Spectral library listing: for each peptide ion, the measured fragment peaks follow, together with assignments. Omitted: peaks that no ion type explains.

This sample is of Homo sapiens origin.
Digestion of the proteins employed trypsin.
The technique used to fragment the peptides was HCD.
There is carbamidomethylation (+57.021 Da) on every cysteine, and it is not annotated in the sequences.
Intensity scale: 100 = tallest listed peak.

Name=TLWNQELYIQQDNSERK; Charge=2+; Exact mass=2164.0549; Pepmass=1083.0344
  peak_mz   rel_int assignment
=============================
  159.092        98 W immonium
  187.144        35      a(2)
  215.139        19      b(2)
  301.130        30   int(WN)
  303.214        30      y(2)
  372.151        23  int(NQE)
  401.219        22      b(3)
  429.187        18  int(WNQ)
  485.234        16 int(NQEL)
  515.260        17      b(4)
  519.290        23      y(4)
  558.228        18 int(WNQE)
  626.290        20  b(5)-NH3
  633.332        58      y(5)
  643.315        18      b(5)
  754.345        17  b(6)-H2O
  755.337        26  b(6)-NH3
  882.924        25 y(14)(2+)
  883.427        43 y(14)(2+)+i
  885.444        17      b(7)
  967.448        19 y(15)-NH3(2+)
  975.968        46 y(15)(2+)
  976.467        87 y(15)(2+)+i
  986.465        14  y(8)-H2O
  987.451        29  y(8)-NH3
 1004.473       100      y(8)
 1030.495        15  b(8)-H2O
 1031.492        20  b(8)-NH3
 1074.021        33 precursor-H2O(2+)
 1074.524        77 precursor-NH3(2+)
 1117.560        73      y(9)
 1280.621        89     y(10)
 1393.704        64     y(11)
 1522.737        62     y(12)
 1650.806        14     y(13)
 1764.859        17     y(14)
$$$$
Assignment confidence: very strong

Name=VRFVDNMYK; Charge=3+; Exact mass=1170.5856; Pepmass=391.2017
  peak_mz   rel_int assignment
=============================
  120.081        49 b(2)-NH3(2+)
  129.102        37  y(1)-H2O
  130.086        30  y(1)-NH3
  136.076        30 Y immonium
  147.113        54      y(1)
  219.149        23 int(FV-CO)
  230.077        21   int(DN)
  239.150        80  b(2)-NH3
  246.090         9   int(NM)
  247.144         8   int(FV)
  256.177        86      b(2)
  292.166        13  y(2)-H2O
  310.176        99      y(2)
  361.116        10  int(DNM)
  375.250        75      a(3)
  403.245       100      b(3)
  409.153         7  int(NMY)
  441.216        36      y(3)
  474.319        25      a(4)
  502.315        31      b(4)
  518.273        19 int(RFVD)
  528.253        17 y(8)-NH3(2+)
  536.766        10  y(8)(2+)
  538.233        17  y(4)-NH3
  555.260        34      y(4)
  617.342        58      b(5)
  653.259        44  y(5)-NH3
  670.286        41      y(5)
  713.375         8  b(6)-H2O
  714.359        14  b(6)-NH3
  731.383        43      b(6)
$$$$
Assignment confidence: very strong

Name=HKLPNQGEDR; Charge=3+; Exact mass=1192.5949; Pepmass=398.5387
  peak_mz   rel_int assignment
=============================
   84.045        38 E-H2O immonium
   84.081        31 K-NH3 immonium
   86.097        27 L/I immonium
   88.040         4 D immonium
  101.071        25 Q immonium
  110.072       100 H immonium
  112.088         4 R-NH3 immonium
  158.092         6  y(1)-NH3
  175.119        51      y(1)
  212.103        11   int(PN)
  248.150         5  b(2)-H2O
  266.161        15      b(2)
  273.119         5  y(2)-NH3
  287.161        14 b(5)-NH3(2+)
  290.146        38      y(2)
  293.633         5 y(5)-H2O(2+)
  295.674        25  b(5)(2+)
  351.191         5 b(6)-NH3(2+)
  361.234        18  b(3)-H2O
  379.245        21      b(3)
  392.863        24 precursor-NH3(3+)
  419.189        19      y(3)
  476.209        93      y(4)
  573.312         7  b(5)-NH3
  587.237        28  y(5)-NH3
  604.270        18      y(5)
  718.307         4      y(6)
$$$$
Assignment confidence: very strong

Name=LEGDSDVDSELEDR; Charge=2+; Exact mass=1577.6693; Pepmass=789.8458
  peak_mz   rel_int assignment
=============================
  175.120        15      y(1)
  215.141        83      a(2)
  243.135        68      b(2)
  290.147         8      y(2)
  300.157        11      b(3)
  302.101         7  int(EGD)
  415.184        10      b(4)
  419.194        10      y(3)
  532.275        11      y(4)
  748.349        61      y(6)
  863.376       100      y(7)
  962.447        40      y(8)
 1077.482        29      y(9)
 1164.504        51     y(10)
 1336.554        77     y(12)
$$$$
Assignment confidence: very strong